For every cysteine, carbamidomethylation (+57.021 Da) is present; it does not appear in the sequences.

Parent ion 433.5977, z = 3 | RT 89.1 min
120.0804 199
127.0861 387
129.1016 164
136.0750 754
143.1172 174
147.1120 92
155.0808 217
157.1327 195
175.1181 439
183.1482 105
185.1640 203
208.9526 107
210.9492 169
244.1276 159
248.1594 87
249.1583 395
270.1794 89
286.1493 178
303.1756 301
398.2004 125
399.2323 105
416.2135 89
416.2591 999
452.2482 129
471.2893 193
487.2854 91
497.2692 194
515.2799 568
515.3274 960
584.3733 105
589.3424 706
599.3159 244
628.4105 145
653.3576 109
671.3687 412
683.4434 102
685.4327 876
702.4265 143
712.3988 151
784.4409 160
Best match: KDATVVGLVLQR
Reliability: 0.99
Lower-ranked matches: n/a
Modified residues: none
Explained intensity: 53%
Bond coverage: 9 of 11
Ions assigned: y1 at 175.12 | b2 at 244.13 | int VGL at 270.18 | y2-NH3 at 286.15 | y2 at 303.18 | b4-H2O at 398.20 | y3-NH3 at 399.23 | b4 at 416.21 | y3 at 416.26 | a5 at 487.29 | b5-H2O at 497.27 | b5 at 515.28 | y4 at 515.33 | y5 at 628.41 | b7-H2O at 653.36 | b7 at 671.37 | y6 at 685.43

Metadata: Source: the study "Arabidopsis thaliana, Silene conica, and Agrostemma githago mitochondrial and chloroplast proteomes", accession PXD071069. Recorded for this sample: organism: Arabidopsis thaliana; strain: Col-0; material: purified chloroplasts from rosette leaves; time: about 9 weeks after sowing; medium: potting mix, short day (10 h light); extract: PreOmics iST lysis, S-trap tryptic digest. The proteins were cleaved with trypsin. Fragment spectra were generated by HCD and measured on Q Exactive HF.